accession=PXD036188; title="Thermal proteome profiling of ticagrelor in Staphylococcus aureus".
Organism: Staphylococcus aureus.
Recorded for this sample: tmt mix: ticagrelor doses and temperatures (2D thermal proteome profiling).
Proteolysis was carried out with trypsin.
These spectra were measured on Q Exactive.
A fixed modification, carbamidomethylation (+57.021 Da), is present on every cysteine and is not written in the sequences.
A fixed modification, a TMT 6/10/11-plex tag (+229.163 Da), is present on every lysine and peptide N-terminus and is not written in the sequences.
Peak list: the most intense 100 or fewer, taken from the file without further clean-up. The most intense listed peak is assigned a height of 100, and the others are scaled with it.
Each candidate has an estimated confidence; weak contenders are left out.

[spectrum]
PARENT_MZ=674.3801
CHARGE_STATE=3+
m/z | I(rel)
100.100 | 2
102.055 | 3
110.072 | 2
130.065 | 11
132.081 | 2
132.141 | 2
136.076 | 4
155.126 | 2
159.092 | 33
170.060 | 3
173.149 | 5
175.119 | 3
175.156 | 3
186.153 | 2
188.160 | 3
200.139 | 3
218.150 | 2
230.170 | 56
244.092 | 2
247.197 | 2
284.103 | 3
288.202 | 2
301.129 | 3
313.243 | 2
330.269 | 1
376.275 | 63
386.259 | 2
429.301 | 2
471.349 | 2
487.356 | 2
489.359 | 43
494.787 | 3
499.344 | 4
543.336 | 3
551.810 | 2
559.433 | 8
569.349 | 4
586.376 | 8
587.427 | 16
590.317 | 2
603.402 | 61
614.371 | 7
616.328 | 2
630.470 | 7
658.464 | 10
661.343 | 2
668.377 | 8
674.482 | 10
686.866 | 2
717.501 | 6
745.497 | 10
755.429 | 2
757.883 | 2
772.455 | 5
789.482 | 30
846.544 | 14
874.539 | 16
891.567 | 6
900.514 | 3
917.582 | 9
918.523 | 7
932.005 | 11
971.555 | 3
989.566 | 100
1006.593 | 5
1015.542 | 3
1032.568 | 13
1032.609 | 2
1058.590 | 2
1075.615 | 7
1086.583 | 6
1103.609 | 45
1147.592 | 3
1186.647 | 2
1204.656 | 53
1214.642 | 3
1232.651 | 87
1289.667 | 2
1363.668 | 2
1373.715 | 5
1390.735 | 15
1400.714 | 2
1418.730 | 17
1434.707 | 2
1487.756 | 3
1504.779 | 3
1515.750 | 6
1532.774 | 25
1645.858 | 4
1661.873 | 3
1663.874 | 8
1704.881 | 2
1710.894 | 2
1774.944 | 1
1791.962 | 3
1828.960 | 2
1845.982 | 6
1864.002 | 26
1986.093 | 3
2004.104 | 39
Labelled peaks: 376.275 = y1 +K | 489.359 = y2 +L | 603.402 = y3 +N | 789.482 = y4 +W | 918.523 = y5 +E | 1032.568 = y6 +N | 1147.592 = y7 +D | 1363.668 = y9 +SE | 1434.707 = y10 +A | 587.427 = b1 +K | 658.464 = b2 +A | 745.497 = b3 +S | 874.539 = b4 +E | 989.566 = b5 +D | 1103.609 = b6 +N | 1232.651 = b7 +E | 1418.730 = b8 +W | 1532.774 = b9 +N | 1645.858 = b10 +L | 471.349 = y2-H2O | 586.376 = y3-NH3 | 772.455 = y4-NH3 | 900.514 = y5-H2O | 1015.542 = y6-NH3 | 971.555 = b5-H2O | 1086.583 = b6-NH3 | 1214.642 = b7-H2O | 1400.714 = b8-H2O | 1515.750 = b9-NH3 | 757.883 = b9-H2O 2+ | 559.433 = a1 | 630.470 = a2 | 717.501 = a3 | 846.544 = a4 | 1075.615 = a6 | 1204.656 = a7 | 1390.735 = a8 | 1504.779 = a9 | 668.377 = precursor-H2O 3+ | 244.092 = int. NE | 301.129 = int. WN | 102.055 = imm(E) | 159.092 = imm(W) | 230.170 = tag ion
Rank 1: KASEDNEWNLK, 99%
Modified residues: only the fixed ones
Error: -0.7 ppm
Share of listed intensity explained: 77%
Backbone bonds with an ion: 10 of 10
Protein: 6-phosphogluconate dehydrogenase, decarboxylating (gnd, Q931R3)
Position in protein: 341-351
Taxon: Staphylococcus aureus
Neutral mass: 2020.118 Da